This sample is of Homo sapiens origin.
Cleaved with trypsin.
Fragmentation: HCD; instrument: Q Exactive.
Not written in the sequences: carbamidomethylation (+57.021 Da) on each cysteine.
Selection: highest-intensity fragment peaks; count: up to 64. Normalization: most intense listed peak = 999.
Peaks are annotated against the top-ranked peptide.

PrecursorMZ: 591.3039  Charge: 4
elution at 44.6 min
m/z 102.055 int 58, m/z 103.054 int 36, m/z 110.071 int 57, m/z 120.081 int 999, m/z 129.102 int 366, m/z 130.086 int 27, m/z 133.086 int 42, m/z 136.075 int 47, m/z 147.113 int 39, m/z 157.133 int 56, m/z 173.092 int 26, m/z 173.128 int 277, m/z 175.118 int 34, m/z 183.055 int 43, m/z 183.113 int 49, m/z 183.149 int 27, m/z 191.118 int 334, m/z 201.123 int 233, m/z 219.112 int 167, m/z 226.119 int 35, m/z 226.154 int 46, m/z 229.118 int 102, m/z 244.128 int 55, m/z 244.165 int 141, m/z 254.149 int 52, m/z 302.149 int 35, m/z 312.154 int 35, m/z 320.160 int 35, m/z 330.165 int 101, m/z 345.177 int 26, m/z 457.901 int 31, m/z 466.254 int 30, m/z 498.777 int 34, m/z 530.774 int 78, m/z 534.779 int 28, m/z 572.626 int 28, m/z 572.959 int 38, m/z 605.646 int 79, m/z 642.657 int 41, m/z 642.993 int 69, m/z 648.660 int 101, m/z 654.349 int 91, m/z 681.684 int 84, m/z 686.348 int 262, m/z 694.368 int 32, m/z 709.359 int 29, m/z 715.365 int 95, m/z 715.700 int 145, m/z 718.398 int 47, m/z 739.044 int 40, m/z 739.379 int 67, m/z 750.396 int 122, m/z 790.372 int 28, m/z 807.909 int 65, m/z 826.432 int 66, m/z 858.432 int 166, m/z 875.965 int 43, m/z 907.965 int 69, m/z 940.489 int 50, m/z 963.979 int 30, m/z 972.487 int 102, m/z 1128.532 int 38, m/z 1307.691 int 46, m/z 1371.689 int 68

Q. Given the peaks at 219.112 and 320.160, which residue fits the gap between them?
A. For a gap of 101.048, the match is threonine (T), with residue mass 101.048.

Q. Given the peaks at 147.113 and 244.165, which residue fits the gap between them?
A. A residue mass of 97.053, that of proline (P), matches the observed gap of 97.052.

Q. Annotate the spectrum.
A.
ion	m/z
imm(F)	120.081
y1-H2O	129.102
a2	191.118
int(TV-CO)	173.128
y12++	686.348
int(TV)	201.123
b2	219.112
y15++	858.432
y19+++ 13C	715.700
y2	244.165
y13++	750.396
int(VE)	229.118
y17++	972.487
int(TVE)	330.165
y17+++	648.660
y19+++	715.365
y12-CH4SO++	654.349
y18+++	681.684
y16+++	605.646
y9++	530.774
y16++	907.965
y12	1371.689
y20+++ 13C	739.379
y15-CH4SO++	826.432
y14++	807.909
imm(E)	102.055
int(DK)	244.128
y17-CH4SO++	940.489
int(TV-H2O)	183.113
y13-CH4SO++	718.398
y12-CH4SO	1307.691
y2-H2O	226.154
y16-CH4SO++	875.965
y20+++	739.044
y1	147.113
y15+++ 13C	572.959
b3	320.160
b3-H2O	302.149
int(PVD)	312.154
y9-CH4SO++	498.777
y12+++	457.901
y17-NH3++	963.979
y8++	466.254
y15+++	572.626
y1-NH3	130.086
int(TDK)	345.177
int(AT)	173.092

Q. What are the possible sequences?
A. {"FATVEVTDKPVDEALREAM(+15.99)PK": "almost certain, 99%"}

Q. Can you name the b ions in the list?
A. b2 and b3.

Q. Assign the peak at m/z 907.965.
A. The annotation at m/z 907.965 is y16++, which stands for the last 16 residues (VTDKPVDEALREAMPK), charge 2+.

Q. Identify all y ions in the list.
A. y1, y2, y8, y9, y12, y13, y14, y15, y16, y17, y18, y19 and y20.

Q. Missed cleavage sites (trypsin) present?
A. The count is 1, after R16.